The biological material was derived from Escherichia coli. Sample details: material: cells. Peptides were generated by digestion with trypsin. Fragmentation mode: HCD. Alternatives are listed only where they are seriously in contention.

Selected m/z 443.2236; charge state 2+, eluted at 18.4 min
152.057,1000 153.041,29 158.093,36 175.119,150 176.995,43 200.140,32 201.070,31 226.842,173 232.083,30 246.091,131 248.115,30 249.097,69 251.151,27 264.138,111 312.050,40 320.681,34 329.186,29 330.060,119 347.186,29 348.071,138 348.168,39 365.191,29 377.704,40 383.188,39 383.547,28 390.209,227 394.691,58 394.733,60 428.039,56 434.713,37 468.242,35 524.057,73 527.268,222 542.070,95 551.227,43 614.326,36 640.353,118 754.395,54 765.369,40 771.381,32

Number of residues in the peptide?
The peptide has 8 residues.

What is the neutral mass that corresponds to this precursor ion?
(m/z − 1.00728) × 2 = 884.433 Da.

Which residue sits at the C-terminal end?
It is arginine (R).

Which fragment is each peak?
y1 +R = 175.119 | y4 +GAS = 390.209 | y5 +H = 527.268 | y5^2+ = 264.138 | y6 +L = 640.353 | y6^2+ = 320.681 | y7 +N = 754.395 | y7^2+ = 377.704 | b2 +MN = 246.091 | y1-NH3 = 158.093 | p-NH3^2+ = 434.713 | int(NLH) = 365.191

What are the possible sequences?
#1 MNLHGASR	secure, 99%

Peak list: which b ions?
b2.

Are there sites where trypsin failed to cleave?
It has none.

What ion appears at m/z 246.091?
The peak at m/z 246.091 belongs to b2, i.e. the first 2 residues (MN), charge 1+.

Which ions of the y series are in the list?
y1, y4, y5, y6 and y7.